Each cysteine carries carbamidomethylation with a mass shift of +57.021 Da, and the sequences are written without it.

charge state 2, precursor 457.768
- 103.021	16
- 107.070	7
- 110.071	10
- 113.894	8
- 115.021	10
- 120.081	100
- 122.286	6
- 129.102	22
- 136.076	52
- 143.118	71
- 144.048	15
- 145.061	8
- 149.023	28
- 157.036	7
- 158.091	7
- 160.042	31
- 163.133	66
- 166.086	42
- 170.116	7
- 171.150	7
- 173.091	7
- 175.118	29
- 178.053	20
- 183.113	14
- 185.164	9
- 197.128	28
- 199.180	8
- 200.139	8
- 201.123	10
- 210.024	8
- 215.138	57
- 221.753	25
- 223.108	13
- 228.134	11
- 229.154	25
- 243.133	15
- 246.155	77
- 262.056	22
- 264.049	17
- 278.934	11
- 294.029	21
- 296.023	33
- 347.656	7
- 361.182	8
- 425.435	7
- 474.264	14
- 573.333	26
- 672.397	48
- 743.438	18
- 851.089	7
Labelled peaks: 175.118 y1+ +R | 246.155 y2+ +A | 361.182 y3+ +D | 474.264 y4+ +L | 573.333 y5+ +V | 672.397 y6+ +V | 243.133 b2+ +EI | 158.091 y1-NH3+ | 215.138 a2+
Putative IDs: {"EIVVLDAR": 0.99}
PTMs: none
Molecular formula: C40H71N11O13
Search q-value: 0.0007
Residues whose order the peaks leave open: E1-I2

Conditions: The digestion used trypsin. Spectrometer: Orbitrap Fusion. Multiply charged fragments may be listed at their singly charged m/z, since the data were charge-deconvoluted.